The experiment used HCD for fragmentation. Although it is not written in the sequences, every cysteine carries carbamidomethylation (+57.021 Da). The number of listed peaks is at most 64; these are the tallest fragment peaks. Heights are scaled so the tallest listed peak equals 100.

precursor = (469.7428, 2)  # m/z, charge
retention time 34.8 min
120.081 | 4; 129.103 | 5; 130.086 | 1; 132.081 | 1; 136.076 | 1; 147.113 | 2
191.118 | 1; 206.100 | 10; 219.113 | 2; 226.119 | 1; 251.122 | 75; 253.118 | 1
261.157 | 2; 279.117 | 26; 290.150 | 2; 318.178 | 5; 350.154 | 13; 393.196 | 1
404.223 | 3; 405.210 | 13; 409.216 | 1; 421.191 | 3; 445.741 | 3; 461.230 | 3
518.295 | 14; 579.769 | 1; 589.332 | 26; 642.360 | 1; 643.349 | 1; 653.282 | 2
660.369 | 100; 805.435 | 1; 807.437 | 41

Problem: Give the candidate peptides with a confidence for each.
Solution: MFAALSGNK
Confidence: 0.99

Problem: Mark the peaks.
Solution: 147.11 y1 | 261.16 y2 | 318.18 y3 | 405.21 y4 | 518.30 y5 | 589.33 y6 | 660.37 y7 | 807.44 y8 | 404.22 y8^2 | 279.12 b2 | 350.15 b3 | 421.19 b4 | 129.10 y1-H2O | 130.09 y1-NH3 | 642.36 y7-H2O | 643.35 y7-NH3 | 251.12 a2 | 393.20 a4 | 461.23 precursor-NH3^2 | 191.12 int FA-CO | 219.11 int FA | 290.15 int FAA | 120.08 imm. F

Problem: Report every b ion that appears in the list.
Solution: b2, b3 and b4.